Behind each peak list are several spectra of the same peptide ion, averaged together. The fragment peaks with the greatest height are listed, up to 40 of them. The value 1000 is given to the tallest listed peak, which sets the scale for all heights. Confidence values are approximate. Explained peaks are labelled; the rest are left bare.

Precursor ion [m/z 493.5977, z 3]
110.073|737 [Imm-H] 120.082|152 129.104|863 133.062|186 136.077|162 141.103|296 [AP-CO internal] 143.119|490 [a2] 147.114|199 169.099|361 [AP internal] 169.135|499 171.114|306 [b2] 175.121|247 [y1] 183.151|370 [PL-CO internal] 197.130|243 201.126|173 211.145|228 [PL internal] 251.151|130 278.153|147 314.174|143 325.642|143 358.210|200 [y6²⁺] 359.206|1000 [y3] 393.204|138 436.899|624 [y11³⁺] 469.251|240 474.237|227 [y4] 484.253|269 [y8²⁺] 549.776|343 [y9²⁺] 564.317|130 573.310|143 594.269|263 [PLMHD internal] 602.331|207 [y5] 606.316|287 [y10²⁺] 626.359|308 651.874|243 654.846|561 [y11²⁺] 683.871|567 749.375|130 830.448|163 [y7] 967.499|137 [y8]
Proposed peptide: VAPLMHDIKDPSR
Estimated confidence: 99%
Modifications: none
Chemical formula: C64H107N19O19S
Calculated mass: 1477.7711 Da
Matched intensity: 60%

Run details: Material from Escherichia coli was analysed. Dissociation method: HCD.